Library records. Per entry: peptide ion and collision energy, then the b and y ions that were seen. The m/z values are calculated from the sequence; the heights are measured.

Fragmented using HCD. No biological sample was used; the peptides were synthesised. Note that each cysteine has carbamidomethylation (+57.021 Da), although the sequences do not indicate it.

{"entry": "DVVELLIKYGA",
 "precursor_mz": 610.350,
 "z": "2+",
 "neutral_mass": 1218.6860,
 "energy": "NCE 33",
 "data": [[1073.624, 1, "b9"], [1005.598, 5, "y9"], [906.529, 13, "y8"], [782.466, 2, "b7"], [777.487, 18, "y7"], [669.382, 10, "b6"], [664.403, 22, "y6"], [556.298, 19, "b5"], [551.319, 37, "y5"], [503.303, 1, "y9^2"], [443.214, 36, "b4"], [438.235, 60, "y4"], [389.247, 2, "y7^2"], [332.705, 2, "y6^2"], [314.171, 39, "b3"], [310.140, 20, "y3"], [215.103, 100, "b2"], [147.076, 12, "y2"]]}

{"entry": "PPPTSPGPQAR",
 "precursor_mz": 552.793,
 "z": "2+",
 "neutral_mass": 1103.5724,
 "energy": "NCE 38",
 "data": [[1007.527, 14, "y10"], [910.474, 76, "y9"], [813.421, 24, "y8"], [712.374, 24, "y7"], [625.342, 41, "y6"], [528.289, 6, "y5"], [504.267, 100, "y10^2"], [471.267, 4, "y4"], [455.741, 23, "y9^2"], [356.690, 4, "y7^2"], [313.174, 9, "y6^2"], [195.113, 9, "b2"], [175.119, 5, "y1"]]}

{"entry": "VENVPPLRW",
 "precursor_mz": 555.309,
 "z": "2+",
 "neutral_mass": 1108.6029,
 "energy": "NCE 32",
 "data": [[1010.542, 2, "y8"], [881.499, 18, "y7"], [767.456, 7, "y6"], [668.388, 100, "y5"], [571.335, 9, "y4"], [442.230, 3, "b4"], [361.198, 2, "y2"], [343.161, 36, "b3"], [334.698, 10, "y5^2"], [229.118, 20, "b2"]]}

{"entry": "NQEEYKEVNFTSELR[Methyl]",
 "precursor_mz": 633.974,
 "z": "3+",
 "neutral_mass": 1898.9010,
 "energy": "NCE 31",
 "data": [[1236.658, 4, "y10"], [1134.506, 5, "b9"], [1108.563, 31, "y9"], [1020.463, 6, "b8"], [979.521, 25, "y8"], [921.395, 11, "b7"], [880.452, 54, "y7"], [829.407, 45, "y13^2"], [766.409, 52, "y6"], [764.886, 13, "y12^2"], [700.364, 22, "y11^2"], [664.257, 4, "b5"], [619.341, 100, "y5"], [618.833, 19, "y10^2"], [518.293, 70, "y4"], [510.735, 1, "b8^2"], [501.194, 6, "b4"], [461.201, 1, "b7^2"], [431.261, 11, "y3"], [383.708, 1, "y6^2"], [372.151, 9, "b3"], [310.174, 5, "y5^2"], [302.219, 31, "y2"], [243.109, 32, "b2"], [189.135, 11, "y1"]]}

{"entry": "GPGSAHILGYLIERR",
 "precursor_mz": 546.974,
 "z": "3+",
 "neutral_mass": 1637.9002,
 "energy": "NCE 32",
 "data": [[1019.600, 2, "y8"], [953.484, 2, "b10"], [906.516, 2, "y7"], [791.447, 2, "y14^2"], [742.920, 100, "y13^2"], [733.399, 2, "b8"], [732.902, 2, "b14^2"], [714.410, 24, "y12^2"], [670.893, 26, "y11^2"], [635.375, 45, "y10^2"], [620.315, 2, "b7"], [573.347, 2, "y4"], [566.846, 20, "y9^2"], [510.303, 12, "y8^2"], [507.231, 3, "b6"], [460.263, 2, "y3"], [453.761, 4, "y7^2"], [370.172, 2, "b5"], [331.220, 5, "y2"], [299.135, 2, "b4"], [212.103, 5, "b3"], [175.119, 7, "y1"], [166.114, 11, "y2^2"], [155.081, 12, "b2"]]}

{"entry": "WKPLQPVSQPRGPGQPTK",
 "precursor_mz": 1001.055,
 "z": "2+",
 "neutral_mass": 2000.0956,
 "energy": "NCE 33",
 "data": [[1686.929, 26, "y16"], [1656.897, 2, "b15"], [1589.876, 4, "y15"], [1476.792, 9, "y14"], [1348.733, 100, "y13"], [1251.680, 4, "y12"], [1152.612, 13, "y11"], [1065.580, 5, "y10"], [937.521, 17, "y9"], [908.015, 7, "y17^2"], [843.968, 55, "y16^2"], [795.442, 4, "y15^2"], [738.900, 5, "y14^2"], [684.367, 4, "y7"], [674.870, 14, "y13^2"], [653.377, 3, "b5"], [627.346, 1, "y6"], [345.213, 12, "y3"], [315.182, 5, "b2"], [248.160, 2, "y2"], [147.113, 3, "y1"]]}

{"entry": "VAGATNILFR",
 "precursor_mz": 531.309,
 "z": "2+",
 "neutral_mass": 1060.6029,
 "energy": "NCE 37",
 "data": [[962.542, 54, "y9"], [891.505, 100, "y8"], [834.483, 12, "y7"], [763.446, 36, "y6"], [662.398, 23, "y5"], [548.355, 14, "y4"], [435.271, 24, "y3"], [400.219, 2, "b5"], [322.187, 13, "y2"], [299.171, 2, "b4"], [228.134, 28, "b3"], [175.119, 28, "y1"], [171.113, 34, "b2"]]}